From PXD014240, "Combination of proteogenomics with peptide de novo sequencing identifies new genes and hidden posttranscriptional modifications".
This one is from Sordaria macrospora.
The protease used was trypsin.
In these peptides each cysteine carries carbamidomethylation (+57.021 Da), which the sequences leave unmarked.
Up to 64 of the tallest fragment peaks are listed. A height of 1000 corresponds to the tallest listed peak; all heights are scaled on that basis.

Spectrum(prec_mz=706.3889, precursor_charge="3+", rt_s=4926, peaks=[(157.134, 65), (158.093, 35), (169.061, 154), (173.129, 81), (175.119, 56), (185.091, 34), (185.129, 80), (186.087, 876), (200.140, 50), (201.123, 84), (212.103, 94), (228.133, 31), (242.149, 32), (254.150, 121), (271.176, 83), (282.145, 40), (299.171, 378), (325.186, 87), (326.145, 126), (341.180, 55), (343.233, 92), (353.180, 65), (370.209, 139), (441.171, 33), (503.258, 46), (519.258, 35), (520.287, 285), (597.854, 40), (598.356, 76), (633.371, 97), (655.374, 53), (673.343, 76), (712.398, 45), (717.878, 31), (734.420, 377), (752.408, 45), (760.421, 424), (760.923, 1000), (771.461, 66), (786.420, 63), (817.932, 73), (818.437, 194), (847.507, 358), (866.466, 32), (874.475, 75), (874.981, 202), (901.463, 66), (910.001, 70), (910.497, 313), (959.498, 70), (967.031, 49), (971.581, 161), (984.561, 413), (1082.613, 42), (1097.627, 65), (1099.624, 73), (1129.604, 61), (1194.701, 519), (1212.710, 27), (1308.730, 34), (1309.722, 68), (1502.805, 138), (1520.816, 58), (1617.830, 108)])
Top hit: ANIALDPNNPLHITLPTFR (confidence 99%)
Modified residues: none
Elemental formula: C96H153N27O27
Precursor error: +0.9 ppm
Share of listed intensity explained: 62%
Bond coverage: 13 of 18
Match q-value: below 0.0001
Neutral mass: 2116.145 Da
Order not fixed by the main ion series: A1-N2, P7-N8, P10-L11, P16-F18
Fragment annotation: 175.12 y1 | 520.29 y4 | 633.37 y5 | 734.42 y6 | 847.51 y7 | 984.56 y8 | 1194.70 y10 | 597.85 y10(2+) | 1308.73 y11 | 760.42 y13(2+) | 817.93 y14(2+) | 874.48 y15(2+) | 910.00 y16(2+) | 186.09 b2 | 299.17 b3 | 370.21 b4 | 503.26 y4-NH3 | 1502.81 y13-NH3 | 1617.83 y14-NH3 | 169.06 b2-NH3 | 282.15 b3-NH3 | 353.18 b4-NH3 | 158.09 a2 | 271.18 a3 | 157.13 internal IA-CO | 185.13 internal IA | 200.14 internal NI-CO | 212.10 internal PN | 228.13 internal NI | 325.19 internal NPL | 326.15 internal PNN | 441.17 internal DPNN | 673.34 internal PNNPLH